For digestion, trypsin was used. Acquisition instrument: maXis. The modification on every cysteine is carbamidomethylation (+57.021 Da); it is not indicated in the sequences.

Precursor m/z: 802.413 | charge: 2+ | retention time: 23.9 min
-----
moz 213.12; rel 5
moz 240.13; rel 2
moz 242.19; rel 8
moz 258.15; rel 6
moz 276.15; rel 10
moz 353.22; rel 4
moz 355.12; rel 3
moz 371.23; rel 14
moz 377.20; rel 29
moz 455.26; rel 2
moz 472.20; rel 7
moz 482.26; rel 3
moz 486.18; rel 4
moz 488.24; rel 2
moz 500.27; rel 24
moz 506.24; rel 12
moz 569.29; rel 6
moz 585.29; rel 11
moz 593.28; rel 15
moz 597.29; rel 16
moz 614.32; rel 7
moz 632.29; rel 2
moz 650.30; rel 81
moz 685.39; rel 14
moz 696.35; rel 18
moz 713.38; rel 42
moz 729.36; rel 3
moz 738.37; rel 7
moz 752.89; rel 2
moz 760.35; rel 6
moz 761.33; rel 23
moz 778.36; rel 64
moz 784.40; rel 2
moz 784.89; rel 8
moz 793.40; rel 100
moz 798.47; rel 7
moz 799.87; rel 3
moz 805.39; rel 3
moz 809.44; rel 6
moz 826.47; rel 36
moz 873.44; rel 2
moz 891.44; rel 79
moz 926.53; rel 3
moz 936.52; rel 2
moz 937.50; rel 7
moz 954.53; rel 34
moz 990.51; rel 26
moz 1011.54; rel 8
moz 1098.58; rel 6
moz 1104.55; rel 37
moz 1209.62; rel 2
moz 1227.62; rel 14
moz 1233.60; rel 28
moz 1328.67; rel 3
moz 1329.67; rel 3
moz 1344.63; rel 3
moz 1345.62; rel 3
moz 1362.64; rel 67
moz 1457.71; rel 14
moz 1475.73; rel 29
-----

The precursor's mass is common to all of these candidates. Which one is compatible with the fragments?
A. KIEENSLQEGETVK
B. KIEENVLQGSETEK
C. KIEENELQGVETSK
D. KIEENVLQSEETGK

B, that is, KIEENVLQGSETEK. Ion matches (b and y): 12 for A, 26 for B, 12 for C and 18 for D.

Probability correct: 0.99
Assignments: 793.40 (precursor-H2O^2) | 650.30 (y6) | 891.44 (y8) | 1362.64 (y12) | 778.36 (y7) | 713.38 (b6) | 1104.55 (y10) | 826.47 (b7) | 954.53 (b8) | 1475.73 (y13) | 377.20 (y3) | 1233.60 (y11) | 990.51 (y9) | 500.27 (b4) | 761.33 (y7-NH3) | 696.35 (b6-NH3) | 597.29 (b5-NH3) | 593.28 (y5) | 1457.71 (b13) | 371.23 (b3) | 685.39 (a6) | 1227.62 (b11) | 506.24 (y4) | 276.15 (y2) | 242.19 (b2) | 1011.54 (b9) | 472.20 (EENV internal) | 614.32 (b5) | 738.37 (y13^2) | 937.50 (b8-NH3) | 798.47 (a7) | 809.44 (b7-NH3) | 1098.58 (b10) | 258.15 (y2-H2O) | 760.35 (y7-H2O) | 353.22 (b3-H2O) | 1329.67 (b12 iso1) | 1328.67 (b12) | 729.36 (b13^2) | 482.26 (b4-H2O) | 926.53 (a8) | 1344.63 (y12-H2O) | 488.24 (y4-H2O) | 936.52 (b8-H2O) | 1209.62 (b11-H2O) | 632.29 (y6-H2O) | 873.44 (y8-H2O) | 455.26 (NVLQ internal)